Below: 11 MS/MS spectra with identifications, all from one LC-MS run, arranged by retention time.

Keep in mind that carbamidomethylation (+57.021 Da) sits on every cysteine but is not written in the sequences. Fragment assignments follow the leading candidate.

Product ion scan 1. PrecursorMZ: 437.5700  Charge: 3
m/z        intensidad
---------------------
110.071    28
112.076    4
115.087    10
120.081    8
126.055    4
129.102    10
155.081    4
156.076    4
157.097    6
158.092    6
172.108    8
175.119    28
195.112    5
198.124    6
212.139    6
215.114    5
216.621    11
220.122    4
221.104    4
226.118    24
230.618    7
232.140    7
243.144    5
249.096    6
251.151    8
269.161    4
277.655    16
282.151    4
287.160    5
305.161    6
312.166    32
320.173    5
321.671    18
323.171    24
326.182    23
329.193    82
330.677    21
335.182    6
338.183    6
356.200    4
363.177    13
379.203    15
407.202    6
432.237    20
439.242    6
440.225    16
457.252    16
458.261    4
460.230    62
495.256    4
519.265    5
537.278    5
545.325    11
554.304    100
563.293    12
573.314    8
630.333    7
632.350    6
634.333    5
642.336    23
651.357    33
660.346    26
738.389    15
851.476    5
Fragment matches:
- imm(H), 110.07
- internal PG, 155.08
- y1-NH3, 158.09
- y1, 175.12
- b2, 195.11
- internal PQ-CO, 198.12
- y2-NH3, 215.11
- internal PQ, 226.12
- b4++, 230.62
- y2, 232.14
- internal HL, 251.15
- y5++, 277.66
- b5++, 287.16
- b3-H2O, 305.16
- y3-NH3, 312.17
- internal HLS-H2O, 320.17
- b6-H2O++, 321.67
- b3, 323.17
- y6++, 326.18
- y3, 329.19
- b6++, 330.68
- internal HLS, 338.18
- internal PQH, 363.18
- b7++, 379.20
- a4, 432.24
- y4-H2O, 439.24
- y4-NH3, 440.23
- y4, 457.25
- b4, 460.23
- y5-NH3, 537.28
- y5, 554.30
- internal PQHLS, 563.29
- b5, 573.31
- a6, 632.35
- y6-NH3, 634.33
- b6-H2O, 642.34
- y6, 651.36
- b6, 660.35
- y7, 738.39
- y8, 851.48
Match: PPQHLSPPQPGR
Confidence: 0.99
PTMs: none
Bonds covered: 10 of 11
Order not fixed by the main ion series: none

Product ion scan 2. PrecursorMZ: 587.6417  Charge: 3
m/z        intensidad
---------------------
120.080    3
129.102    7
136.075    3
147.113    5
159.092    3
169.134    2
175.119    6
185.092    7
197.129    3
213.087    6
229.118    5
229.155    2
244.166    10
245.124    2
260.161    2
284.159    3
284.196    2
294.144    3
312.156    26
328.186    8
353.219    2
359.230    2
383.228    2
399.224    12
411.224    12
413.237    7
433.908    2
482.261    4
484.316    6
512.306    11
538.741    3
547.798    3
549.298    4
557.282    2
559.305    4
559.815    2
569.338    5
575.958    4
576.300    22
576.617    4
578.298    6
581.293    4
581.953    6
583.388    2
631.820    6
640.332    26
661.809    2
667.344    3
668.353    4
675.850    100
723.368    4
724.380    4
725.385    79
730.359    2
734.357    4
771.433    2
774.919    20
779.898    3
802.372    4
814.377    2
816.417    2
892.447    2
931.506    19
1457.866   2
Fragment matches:
- imm(Y), 136.08
- internal PV-CO, 169.13
- y1, 175.12
- a2, 185.09
- internal PV, 197.13
- b2, 213.09
- a3, 284.16
- b3-H2O, 294.14
- b3, 312.16
- a4, 383.23
- b4, 411.22
- b5, 482.26
- y9++, 547.80
- y15+++, 549.30
- y10++, 576.30
- y11-NH3++, 631.82
- y11++, 640.33
- b7, 667.34
- y12++, 675.85
- y13++, 725.39
- y14++, 774.92
Match: DPVVAQGTAPLMYSRR
Confidence: 0.90
PTMs: none
Bonds covered: 8 of 15
Order not fixed by the main ion series: T8-R15

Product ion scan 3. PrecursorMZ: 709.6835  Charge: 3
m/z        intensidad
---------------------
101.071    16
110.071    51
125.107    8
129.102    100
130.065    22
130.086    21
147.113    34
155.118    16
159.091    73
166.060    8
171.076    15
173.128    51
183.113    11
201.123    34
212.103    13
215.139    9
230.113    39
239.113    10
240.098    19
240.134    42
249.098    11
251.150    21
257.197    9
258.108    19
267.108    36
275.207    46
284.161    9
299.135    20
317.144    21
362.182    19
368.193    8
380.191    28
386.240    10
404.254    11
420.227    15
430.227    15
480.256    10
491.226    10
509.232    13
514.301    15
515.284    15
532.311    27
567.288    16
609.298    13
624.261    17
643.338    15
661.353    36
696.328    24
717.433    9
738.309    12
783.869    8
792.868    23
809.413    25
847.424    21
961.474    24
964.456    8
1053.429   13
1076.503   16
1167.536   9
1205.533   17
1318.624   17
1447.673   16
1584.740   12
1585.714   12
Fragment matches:
- imm(Q), 101.07
- imm(H), 110.07
- y1-H2O, 129.10
- y1-NH3, 130.09
- y1, 147.11
- imm(W), 159.09
- a2, 173.13
- b2-H2O, 183.11
- b2, 201.12
- internal TQ-H2O, 212.10
- internal TQ, 230.11
- internal HE-CO, 239.11
- internal EQ-H2O, 240.10
- internal HE-H2O, 249.10
- internal IH, 251.15
- y2-H2O, 257.20
- internal EQ, 258.11
- internal HE, 267.11
- y2, 275.21
- b3-H2O, 284.16
- internal STQ-H2O, 299.14
- internal STQ, 317.14
- internal IHE-H2O, 362.18
- internal IHE, 380.19
- y3-H2O, 386.24
- y3, 404.25
- b4, 430.23
- internal TQIH, 480.26
- internal HELE, 509.23
- y4-H2O, 514.30
- y4-NH3, 515.28
- y4, 532.31
- y14+++, 609.30
- y5-H2O, 643.34
- y5, 661.35
- y12-H2O++, 783.87
- y12++, 792.87
- b7, 809.41
- y6, 847.42
- y7, 961.47
- y8, 1076.50
- y9, 1205.53
- y10, 1318.62
- y11, 1447.67
- y12, 1584.74
Match: LSTQIHELEDNWEQEKK
Confidence: 0.99
PTMs: none
Bonds covered: 15 of 16
Order not fixed by the main ion series: L1-S2

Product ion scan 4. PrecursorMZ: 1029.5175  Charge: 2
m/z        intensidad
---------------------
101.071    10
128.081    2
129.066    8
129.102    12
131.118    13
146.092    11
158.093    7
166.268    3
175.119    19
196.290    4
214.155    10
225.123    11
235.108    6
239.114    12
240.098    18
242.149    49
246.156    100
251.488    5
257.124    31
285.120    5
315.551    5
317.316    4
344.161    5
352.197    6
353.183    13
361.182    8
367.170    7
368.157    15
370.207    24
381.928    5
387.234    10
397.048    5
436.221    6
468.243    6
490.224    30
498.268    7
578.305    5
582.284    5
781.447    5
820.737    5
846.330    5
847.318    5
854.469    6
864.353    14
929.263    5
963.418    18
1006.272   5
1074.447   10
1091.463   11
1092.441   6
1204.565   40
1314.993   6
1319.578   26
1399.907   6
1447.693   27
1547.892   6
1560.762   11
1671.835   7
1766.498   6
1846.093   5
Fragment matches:
- imm(Q), 101.07
- y1-NH3, 158.09
- y1, 175.12
- a2, 214.16
- b2-NH3, 225.12
- b2, 242.15
- y2, 246.16
- internal QQ, 257.12
- y3-NH3, 344.16
- b3-H2O, 352.20
- b3-NH3, 353.18
- y3, 361.18
- b3, 370.21
- y4, 490.22
- b4, 498.27
- y7-H2O, 846.33
- y7-NH3, 847.32
- b7, 854.47
- y7, 864.35
- y8, 963.42
- y9-NH3, 1074.45
- y9, 1091.46
- y10, 1204.57
- y11, 1319.58
- y12, 1447.69
- y13, 1560.76
Match: LQQQIKDLQVQMDEDAR
Confidence: 0.99
PTMs: none
Bonds covered: 13 of 16
Order not fixed by the main ion series: L1-Q2, Q11-D13

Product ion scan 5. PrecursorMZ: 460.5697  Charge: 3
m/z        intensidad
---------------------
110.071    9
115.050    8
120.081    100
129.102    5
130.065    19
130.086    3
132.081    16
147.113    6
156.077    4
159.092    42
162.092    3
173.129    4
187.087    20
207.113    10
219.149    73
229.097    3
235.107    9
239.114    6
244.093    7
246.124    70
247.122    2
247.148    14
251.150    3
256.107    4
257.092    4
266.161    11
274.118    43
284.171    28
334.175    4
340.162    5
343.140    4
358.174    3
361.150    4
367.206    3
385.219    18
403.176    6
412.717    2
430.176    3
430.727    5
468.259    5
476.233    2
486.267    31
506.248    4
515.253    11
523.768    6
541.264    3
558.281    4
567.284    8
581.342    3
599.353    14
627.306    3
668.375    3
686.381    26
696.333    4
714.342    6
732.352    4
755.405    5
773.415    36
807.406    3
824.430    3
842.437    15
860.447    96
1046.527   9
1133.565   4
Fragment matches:
- imm(H), 110.07
- imm(F), 120.08
- y1-H2O, 129.10
- y1-NH3, 130.09
- y1, 147.11
- imm(W), 159.09
- internal FS-CO, 207.11
- a2, 219.15
- internal FS, 235.11
- internal TH, 239.11
- internal SW-CO, 246.12
- internal SW-H2O, 256.11
- y2-H2O, 266.16
- internal SW, 274.12
- y2, 284.17
- b3, 334.18
- internal TTH, 340.16
- internal SWS-H2O, 343.14
- internal SWS, 361.15
- y3-H2O, 367.21
- y3, 385.22
- y8++, 430.73
- y4-H2O, 468.26
- y4, 486.27
- y9-NH3++, 515.25
- y9++, 523.77
- y10-H2O++, 558.28
- y10++, 567.28
- y5-H2O, 581.34
- y5, 599.35
- y6-H2O, 668.38
- y6, 686.38
- y7-H2O, 755.41
- y7, 773.42
- y8-H2O, 842.44
- y8, 860.45
- y9, 1046.53
- y10, 1133.57
Match: VFSWSSSLTTHK
Confidence: 0.99
PTMs: none
Bonds covered: 10 of 11
Order not fixed by the main ion series: V1-F2

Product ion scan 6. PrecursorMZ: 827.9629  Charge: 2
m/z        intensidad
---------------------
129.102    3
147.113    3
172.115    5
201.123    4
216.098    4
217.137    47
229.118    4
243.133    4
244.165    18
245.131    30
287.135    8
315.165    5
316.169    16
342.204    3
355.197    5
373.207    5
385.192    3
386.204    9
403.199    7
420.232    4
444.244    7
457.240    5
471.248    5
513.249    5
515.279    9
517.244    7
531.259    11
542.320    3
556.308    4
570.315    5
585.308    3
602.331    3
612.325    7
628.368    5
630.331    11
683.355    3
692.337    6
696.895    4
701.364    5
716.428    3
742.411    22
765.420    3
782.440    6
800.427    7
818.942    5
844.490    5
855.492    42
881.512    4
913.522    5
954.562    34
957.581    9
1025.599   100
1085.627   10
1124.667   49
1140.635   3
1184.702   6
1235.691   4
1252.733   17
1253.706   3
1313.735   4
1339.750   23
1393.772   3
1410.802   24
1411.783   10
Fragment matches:
- y1-H2O, 129.10
- y1, 147.11
- internal SQ, 216.10
- a2, 217.14
- y2, 244.17
- b2, 245.13
- internal ASQ, 287.14
- internal SQV, 315.17
- b3, 316.17
- y3-H2O, 355.20
- y3, 373.21
- b4-H2O, 385.19
- internal ASQV, 386.20
- b4, 403.20
- y4, 444.24
- b5-H2O, 513.25
- y5, 515.28
- b5, 531.26
- a6, 602.33
- b6-H2O, 612.33
- y6, 628.37
- b6, 630.33
- b7-H2O, 683.36
- y14-H2O++, 696.90
- b7, 701.36
- y7, 742.41
- b8, 800.43
- y8, 855.49
- b9, 913.52
- y9, 954.56
- y10, 1025.60
- y11, 1124.67
- b11, 1140.64
- y12-NH3, 1235.69
- y12, 1252.73
- y13, 1339.75
- b14-H2O, 1393.77
- y14, 1410.80
- b14, 1411.78
Match: MIASQVAVINLAAEPK
Confidence: 0.99
PTMs: none
Bonds covered: 14 of 15
Order not fixed by the main ion series: M1-I2

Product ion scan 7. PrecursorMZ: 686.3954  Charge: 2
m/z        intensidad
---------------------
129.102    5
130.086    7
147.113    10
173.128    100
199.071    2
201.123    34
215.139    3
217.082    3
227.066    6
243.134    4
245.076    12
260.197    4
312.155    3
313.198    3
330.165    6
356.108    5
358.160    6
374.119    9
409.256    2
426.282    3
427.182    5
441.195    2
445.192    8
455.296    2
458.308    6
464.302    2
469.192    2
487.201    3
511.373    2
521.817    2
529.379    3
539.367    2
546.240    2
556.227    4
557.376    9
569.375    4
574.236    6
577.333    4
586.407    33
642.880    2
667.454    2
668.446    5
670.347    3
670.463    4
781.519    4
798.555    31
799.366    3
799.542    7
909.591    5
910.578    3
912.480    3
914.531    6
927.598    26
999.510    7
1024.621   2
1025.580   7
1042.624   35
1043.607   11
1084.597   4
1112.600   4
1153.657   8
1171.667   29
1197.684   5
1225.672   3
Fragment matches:
- y1-H2O, 129.10
- y1-NH3, 130.09
- y1, 147.11
- a2, 173.13
- b2, 201.12
- internal LE-CO, 215.14
- internal ED-CO, 217.08
- internal ED-H2O, 227.07
- internal LE, 243.13
- internal ED, 245.08
- y2, 260.20
- b3-H2O, 312.16
- internal VGR, 313.20
- b3, 330.17
- internal EDE-H2O, 356.11
- internal LED, 358.16
- internal EDE, 374.12
- internal IVGR, 426.28
- b4-H2O, 427.18
- b4, 445.19
- y8-H2O++, 455.30
- y8++, 464.30
- internal LEDE, 487.20
- y4-H2O, 511.37
- y9++, 521.82
- y4, 529.38
- a5, 546.24
- b5-H2O, 556.23
- y5-NH3, 569.38
- b5, 574.24
- y10-H2O++, 577.33
- y5, 586.41
- y11++, 642.88
- y6-NH3, 668.45
- y7, 798.56
- y8-H2O, 909.59
- y8-NH3, 910.58
- y8, 927.60
- b9, 999.51
- y9-H2O, 1024.62
- y9, 1042.62
- a10, 1084.60
- b10, 1112.60
- y10-H2O, 1153.66
- y10, 1171.67
- a11, 1197.68
- b11, 1225.67
Match: SLEDEIVGRLLK
Confidence: 0.99
PTMs: none
Bonds covered: 10 of 11
Order not fixed by the main ion series: I6-V7

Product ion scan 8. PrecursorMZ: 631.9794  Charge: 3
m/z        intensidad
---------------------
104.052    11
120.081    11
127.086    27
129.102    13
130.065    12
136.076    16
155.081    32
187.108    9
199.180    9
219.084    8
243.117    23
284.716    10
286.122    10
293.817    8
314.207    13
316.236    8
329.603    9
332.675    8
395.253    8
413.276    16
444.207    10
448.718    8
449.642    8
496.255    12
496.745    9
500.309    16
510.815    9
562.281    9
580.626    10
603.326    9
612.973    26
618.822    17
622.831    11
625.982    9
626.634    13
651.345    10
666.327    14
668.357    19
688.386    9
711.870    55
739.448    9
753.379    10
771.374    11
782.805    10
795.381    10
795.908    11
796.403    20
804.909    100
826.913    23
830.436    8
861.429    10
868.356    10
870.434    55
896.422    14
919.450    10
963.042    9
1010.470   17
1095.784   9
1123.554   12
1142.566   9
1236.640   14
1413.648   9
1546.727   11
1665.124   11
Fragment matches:
- imm(M), 104.05
- a2, 127.09
- y1-H2O, 129.10
- b2, 155.08
- internal SV, 187.11
- b3, 286.12
- internal SVLL, 413.28
- y7++, 448.72
- y9++, 562.28
- y14+++, 580.63
- y15+++, 612.97
- y10++, 618.82
- precursor-H2O+++, 625.98
- y5, 666.33
- y11++, 668.36
- y12++, 711.87
- b7-H2O, 753.38
- b7, 771.37
- y6, 795.38
- y13-H2O++, 795.91
- y13-NH3++, 796.40
- y13++, 804.91
- y14-H2O++, 861.43
- y14++, 870.43
- y7, 896.42
- y8, 1010.47
- y9, 1123.55
- y10, 1236.64
Match: GPMWSVLLNTEEMKMK
Confidence: 0.99
PTMs: none
Bonds covered: 11 of 15
Order not fixed by the main ion series: E12-K16

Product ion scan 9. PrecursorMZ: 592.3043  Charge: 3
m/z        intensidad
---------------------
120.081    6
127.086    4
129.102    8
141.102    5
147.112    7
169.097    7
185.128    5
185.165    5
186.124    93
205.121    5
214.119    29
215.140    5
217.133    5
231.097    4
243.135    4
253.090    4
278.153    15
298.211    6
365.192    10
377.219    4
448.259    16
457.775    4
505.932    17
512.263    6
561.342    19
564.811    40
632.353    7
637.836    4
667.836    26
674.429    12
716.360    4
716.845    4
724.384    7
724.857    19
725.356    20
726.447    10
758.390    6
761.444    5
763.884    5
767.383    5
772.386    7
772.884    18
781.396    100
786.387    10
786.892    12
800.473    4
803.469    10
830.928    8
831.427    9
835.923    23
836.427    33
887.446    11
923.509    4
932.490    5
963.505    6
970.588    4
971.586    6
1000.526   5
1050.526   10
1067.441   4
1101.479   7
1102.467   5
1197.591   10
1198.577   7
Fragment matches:
- imm(F), 120.08
- y1-H2O, 129.10
- y1, 147.11
- internal LA, 185.13
- a2, 186.12
- b2, 214.12
- internal EI-CO, 215.14
- internal EI, 243.14
- y2, 278.15
- internal ILA, 298.21
- internal INH, 365.19
- y3, 377.22
- y4, 448.26
- internal INHF, 512.26
- y5, 561.34
- y11++, 667.84
- y6, 674.43
- y12++, 724.86
- y12++ isotope, 725.36
- y13-H2O++, 772.39
- y13-NH3++, 772.88
- y13++, 781.40
- y7, 803.47
- y14++, 830.93
- y14++ isotope, 831.43
- y8, 963.51
- y9, 1050.53
- b9, 1101.48
- y10, 1197.59
Match: NVINHFSCEILAVMK
Confidence: 0.99
PTMs: only the fixed ones
Bonds covered: 14 of 14
Order not fixed by the main ion series: none

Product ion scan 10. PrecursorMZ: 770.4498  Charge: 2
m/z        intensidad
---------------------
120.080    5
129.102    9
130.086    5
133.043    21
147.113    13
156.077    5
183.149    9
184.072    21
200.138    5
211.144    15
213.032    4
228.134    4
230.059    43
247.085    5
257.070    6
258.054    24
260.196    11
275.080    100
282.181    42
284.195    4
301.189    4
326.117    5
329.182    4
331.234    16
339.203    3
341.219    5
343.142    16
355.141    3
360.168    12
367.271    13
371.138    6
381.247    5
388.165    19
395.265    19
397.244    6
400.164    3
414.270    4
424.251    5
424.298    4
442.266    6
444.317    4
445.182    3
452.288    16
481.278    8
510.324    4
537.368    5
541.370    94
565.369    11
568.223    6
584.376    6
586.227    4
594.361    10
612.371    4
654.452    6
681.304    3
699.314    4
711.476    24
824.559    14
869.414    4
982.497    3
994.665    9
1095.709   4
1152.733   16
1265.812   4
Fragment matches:
- y1-H2O, 129.10
- y1-NH3, 130.09
- a1, 133.04
- y1, 147.11
- internal LP-CO, 183.15
- internal NI-CO, 200.14
- internal LP, 211.14
- internal NI, 228.13
- a2, 247.09
- b2-H2O, 257.07
- b2-NH3, 258.05
- y2, 260.20
- b2, 275.08
- internal PLA, 282.18
- internal GLL, 284.20
- internal IGTG, 329.18
- y3, 331.23
- internal GLLG, 341.22
- a3, 360.17
- b3-NH3, 371.14
- internal LGLP, 381.25
- b3, 388.17
- internal LPLA, 395.27
- y4, 444.32
- b4, 445.18
- y5, 541.37
- b6-NH3, 586.23
- y6, 654.45
- b7-NH3, 699.31
- y7, 711.48
- y8, 824.56
- b9-NH3, 869.41
- b10-NH3, 982.50
- y10, 994.67
- y11, 1095.71
- y12, 1152.73
- y13, 1265.81
Match: CNIGTGLLGLPLAIK
Confidence: 0.99
PTMs: only the fixed ones
Bonds covered: 12 of 14
Order not fixed by the main ion series: C1-N2, G6-L7

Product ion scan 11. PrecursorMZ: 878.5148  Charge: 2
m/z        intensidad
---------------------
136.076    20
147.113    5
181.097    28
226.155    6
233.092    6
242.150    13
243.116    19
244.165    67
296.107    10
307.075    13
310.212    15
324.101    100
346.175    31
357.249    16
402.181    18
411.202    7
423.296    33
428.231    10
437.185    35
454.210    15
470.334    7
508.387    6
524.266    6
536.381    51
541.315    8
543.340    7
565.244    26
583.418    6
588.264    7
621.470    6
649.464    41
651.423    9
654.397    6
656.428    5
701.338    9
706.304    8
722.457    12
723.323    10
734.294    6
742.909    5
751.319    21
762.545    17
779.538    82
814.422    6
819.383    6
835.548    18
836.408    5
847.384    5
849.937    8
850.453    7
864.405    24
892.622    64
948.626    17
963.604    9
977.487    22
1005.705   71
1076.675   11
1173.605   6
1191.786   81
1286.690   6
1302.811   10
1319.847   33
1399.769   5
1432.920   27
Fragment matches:
- imm(Y), 136.08
- y1, 147.11
- y2-H2O, 226.16
- internal LQ, 242.15
- y2, 244.17
- a2, 296.11
- internal LPV, 310.21
- b2, 324.10
- y3, 357.25
- internal CLQ, 402.18
- internal LLPV, 423.30
- internal LQW, 428.23
- b3, 437.19
- y4, 470.33
- internal PVLLI, 536.38
- internal LQWL, 541.32
- b4, 565.24
- y5, 583.42
- a5, 723.32
- b5-NH3, 734.29
- b5, 751.32
- y7, 779.54
- a6, 836.41
- b6-NH3, 847.38
- b6, 864.41
- y8, 892.62
- b7, 977.49
- y9, 1005.71
- b9, 1173.61
- y10, 1191.79
- b10, 1286.69
- y11-NH3, 1302.81
- y11, 1319.85
- b11, 1399.77
- y12, 1432.92
Match: YCLQWLLPVLLIPK
Confidence: 0.99
PTMs: only the fixed ones
Bonds covered: 11 of 13
Order not fixed by the main ion series: Y1-C2, P8-V9

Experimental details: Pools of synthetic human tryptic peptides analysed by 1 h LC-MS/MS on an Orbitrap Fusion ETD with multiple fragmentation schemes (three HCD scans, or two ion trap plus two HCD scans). Recorded for this sample: run type: standard. Fragmentation was done with HCD. These are synthetic peptides, not a digest.